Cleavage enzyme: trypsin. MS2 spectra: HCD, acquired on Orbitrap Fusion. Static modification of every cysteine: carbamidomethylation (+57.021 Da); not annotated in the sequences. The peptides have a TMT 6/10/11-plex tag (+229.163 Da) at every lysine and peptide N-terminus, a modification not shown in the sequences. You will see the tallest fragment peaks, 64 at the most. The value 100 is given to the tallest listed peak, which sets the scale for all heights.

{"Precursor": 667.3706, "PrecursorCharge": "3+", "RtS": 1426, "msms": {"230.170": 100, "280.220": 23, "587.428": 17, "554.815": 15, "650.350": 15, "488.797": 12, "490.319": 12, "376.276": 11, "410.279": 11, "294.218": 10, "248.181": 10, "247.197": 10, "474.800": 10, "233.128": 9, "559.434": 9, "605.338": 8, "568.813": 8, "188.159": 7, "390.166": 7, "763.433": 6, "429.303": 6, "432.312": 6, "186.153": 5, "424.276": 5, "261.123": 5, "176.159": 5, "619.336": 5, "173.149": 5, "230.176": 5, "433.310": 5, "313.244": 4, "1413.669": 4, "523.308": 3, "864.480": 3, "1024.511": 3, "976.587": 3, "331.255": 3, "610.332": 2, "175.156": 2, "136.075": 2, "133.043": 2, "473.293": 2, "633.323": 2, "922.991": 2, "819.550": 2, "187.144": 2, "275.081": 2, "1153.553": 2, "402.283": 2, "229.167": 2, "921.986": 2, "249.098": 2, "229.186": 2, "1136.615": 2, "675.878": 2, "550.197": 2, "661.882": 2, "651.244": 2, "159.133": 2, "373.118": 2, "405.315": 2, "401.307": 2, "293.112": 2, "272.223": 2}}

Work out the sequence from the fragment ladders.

A neutral mass of 1999.090 Da follows from the precursor at m/z 667.3706 with charge 3+.

y-ion ladder, read starting at the C-terminus, from H2O plus a proton (19.018):
y1 376.276: +357.258 = K(+229.16)
y2 490.319: +114.043 = N
y3 650.350: +160.031 = C(+57.02)
y4 763.433: +113.083 = L/I
y5 864.480: +101.047 = T
y6 1024.511: +160.031 = C(+57.02)
y7 1153.553: +129.042 = E
y9 1413.669: +260.116 = a gap (could be L/I + M(+15.99), or P + Y, in either order)
The gap from the last y ion to the whole peptide (MH+) is 586.43, which corresponds to K(+229.16) with the terminal +229.16

With a proton (1.007) as the starting point, the b ladder from the N-terminus reads:
b1 587.428: +586.421 = K(+229.16) with the terminal +229.16
b? 976.587: +389.159 = an unresolved gap
b? 1136.615: +160.028 = C(+57.02)

From these steps alone: K[gap 260.116]ECTLCNK. I and L are not distinguished.

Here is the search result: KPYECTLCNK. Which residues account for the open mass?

Gap 260.116 -> PY (260.116)
Total: 1999.084 Da calculated, 1999.090 Da from the precursor.

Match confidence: 0.99
Explained peaks: C(cam) immonium (133.04), Y immonium (136.08), whole tag (230.17), b1²⁺ (294.22), y1 (376.28), internal-PYE (390.17), b3²⁺ (424.28), y2-NH3 (473.29), b4²⁺ (488.80), y2 (490.32), internal-PYEC (550.20), a1 (559.43), b5²⁺ (568.81), b1 (587.43), b6-H2O²⁺ (610.33), b6²⁺ (619.34), y3-NH3 (633.32), y3 (650.35), internal-PYECT (651.24), b7²⁺ (675.88), y4 (763.43), a3 (819.55), y5 (864.48), b4 (976.59), y6 (1024.51), b5 (1136.62), y7 (1153.55), y9 (1413.67)